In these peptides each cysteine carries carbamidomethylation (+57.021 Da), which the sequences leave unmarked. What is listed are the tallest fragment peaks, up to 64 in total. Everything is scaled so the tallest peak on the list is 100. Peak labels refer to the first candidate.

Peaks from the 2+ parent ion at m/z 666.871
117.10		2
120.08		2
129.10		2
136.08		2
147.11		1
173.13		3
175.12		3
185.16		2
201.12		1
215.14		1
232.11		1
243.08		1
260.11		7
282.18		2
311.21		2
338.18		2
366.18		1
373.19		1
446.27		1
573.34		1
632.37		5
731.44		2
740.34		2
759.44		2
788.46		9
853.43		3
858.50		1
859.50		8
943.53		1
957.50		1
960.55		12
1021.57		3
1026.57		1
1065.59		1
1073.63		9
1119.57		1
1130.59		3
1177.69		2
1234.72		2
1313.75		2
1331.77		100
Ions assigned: 175.12 y1, 632.37 y6, 731.44 y7, 788.46 y8, 859.50 y9, 960.55 y10, 1073.63 y11, 260.11 b2, 373.19 b3, 232.11 a2
Suggested sequence: VCLTAGVGSIISR [confident, 99%]
Formula: C56H101N17O18S

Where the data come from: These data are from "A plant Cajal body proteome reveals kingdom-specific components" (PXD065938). In terms of species, the sample is from Nicotiana benthamiana. The sample: material: leaf nuclear fractions and isolated Cajal bodies; extract: fluorescence-activated sorted nuclei and particles, crosslink reversed; method: label-free, Orbitrap Exploris 480, top20 HCD; pooled peak list. Proteins were digested with trypsin. Where isotope peaks gave a fragment's charge, it was converted to its singly charged m/z.